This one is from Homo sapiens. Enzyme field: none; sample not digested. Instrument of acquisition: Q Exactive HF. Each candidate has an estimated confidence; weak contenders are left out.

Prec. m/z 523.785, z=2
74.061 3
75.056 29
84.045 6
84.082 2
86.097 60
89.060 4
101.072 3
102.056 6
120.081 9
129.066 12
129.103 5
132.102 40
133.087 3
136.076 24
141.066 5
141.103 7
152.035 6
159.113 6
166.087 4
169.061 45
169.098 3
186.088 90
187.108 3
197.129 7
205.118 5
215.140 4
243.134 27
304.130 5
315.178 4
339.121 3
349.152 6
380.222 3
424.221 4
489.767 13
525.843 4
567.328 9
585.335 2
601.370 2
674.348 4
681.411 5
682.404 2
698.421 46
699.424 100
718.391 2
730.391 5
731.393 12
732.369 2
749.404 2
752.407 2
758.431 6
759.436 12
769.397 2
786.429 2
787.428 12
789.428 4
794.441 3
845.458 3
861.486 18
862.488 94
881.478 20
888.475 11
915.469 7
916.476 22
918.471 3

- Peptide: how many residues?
  Residues: 9.

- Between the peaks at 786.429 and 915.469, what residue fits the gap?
  The step is 129.040; glutamate (E) has residue mass 129.043 and matches it.

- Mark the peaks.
  132.102 is y(1) +L | 601.370 is y(5) | 698.421 is y(6) +P | 861.486 is y(7) +Y | 186.088 is b(2) +GQ | 349.152 is b(3) +Y | 786.429 is b(7) | 915.469 is b(8) +E | 243.134 is y(2)-H2O | 169.061 is b(2)-NH3 | 769.397 is b(7)-NH3 | 758.431 is a(7) | 567.328 is internal PRALE | 84.045 is E-H2O immonium | 86.097 is L/I immonium | 101.072 is Q immonium | 102.056 is E immonium | 136.076 is Y immonium

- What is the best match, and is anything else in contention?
  GQYPRALEL - confident

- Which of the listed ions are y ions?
  y1, y5, y6 and y7.